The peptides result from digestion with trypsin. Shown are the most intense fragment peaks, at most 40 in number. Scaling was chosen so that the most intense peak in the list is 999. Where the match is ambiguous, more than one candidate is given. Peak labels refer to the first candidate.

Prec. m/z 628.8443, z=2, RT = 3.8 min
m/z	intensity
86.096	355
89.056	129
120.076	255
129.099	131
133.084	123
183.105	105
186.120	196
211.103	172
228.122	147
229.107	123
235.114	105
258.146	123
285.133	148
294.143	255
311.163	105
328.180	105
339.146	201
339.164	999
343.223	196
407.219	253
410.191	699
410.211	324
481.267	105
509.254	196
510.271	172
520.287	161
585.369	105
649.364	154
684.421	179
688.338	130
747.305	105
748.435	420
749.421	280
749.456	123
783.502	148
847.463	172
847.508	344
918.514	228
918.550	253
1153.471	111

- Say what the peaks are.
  {"y2": 294.143, "y5": 649.364, "y6": 748.435, "y7": 847.508, "y8": 918.550, "b3": 339.164, "b4": 410.211, "y5-CH4SO": 585.369, "y7-CH4SO": 783.502, "imm(L/I)": 86.096}

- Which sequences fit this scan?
  1) [-17.0265]-QVQAVVEILM[+15.9949]K (confidence 98%)

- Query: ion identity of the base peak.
  That peak, m/z 339.164, is b3: the first 3 residues (QVQ), charge 1+.

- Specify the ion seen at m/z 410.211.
  You are looking at b4 at m/z 410.211, which corresponds to the first 4 residues (QVQA), charge 1+.